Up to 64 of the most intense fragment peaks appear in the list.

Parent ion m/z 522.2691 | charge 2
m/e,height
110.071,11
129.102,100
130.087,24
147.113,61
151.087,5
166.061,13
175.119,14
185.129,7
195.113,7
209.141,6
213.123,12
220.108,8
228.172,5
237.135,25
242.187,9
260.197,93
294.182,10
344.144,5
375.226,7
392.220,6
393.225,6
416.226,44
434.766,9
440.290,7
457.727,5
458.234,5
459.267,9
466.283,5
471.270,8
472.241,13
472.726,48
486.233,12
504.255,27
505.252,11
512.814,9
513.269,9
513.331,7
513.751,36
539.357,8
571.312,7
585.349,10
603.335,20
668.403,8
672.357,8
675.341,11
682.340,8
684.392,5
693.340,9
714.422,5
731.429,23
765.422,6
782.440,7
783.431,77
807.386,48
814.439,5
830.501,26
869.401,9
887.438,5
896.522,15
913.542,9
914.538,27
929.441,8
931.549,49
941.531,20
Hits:
- PDRSELGNR - 0.65
Measured neutral mass: 1042.524 Da
Peak labels: 175.119 = y1, 416.226 = y7++, 459.267 = y4, 513.269 = precursor-H2O++, 513.751 = precursor-NH3++, 675.341 = y6, 869.401 = b8, 929.441 = y8-NH3

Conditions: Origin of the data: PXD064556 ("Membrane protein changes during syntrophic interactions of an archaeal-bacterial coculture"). The study's record names Nitratidesulfovibrio vulgaris str. Hildenborough and Methanococcus maripaludis S2. Sample details: treatment: monoculture; material: whole cells; medium: CCMA medium, anaerobic, 37 °C; time: stationary phase. The sample was digested using trypsin. Measured on Orbitrap Exploris 480 (HCD).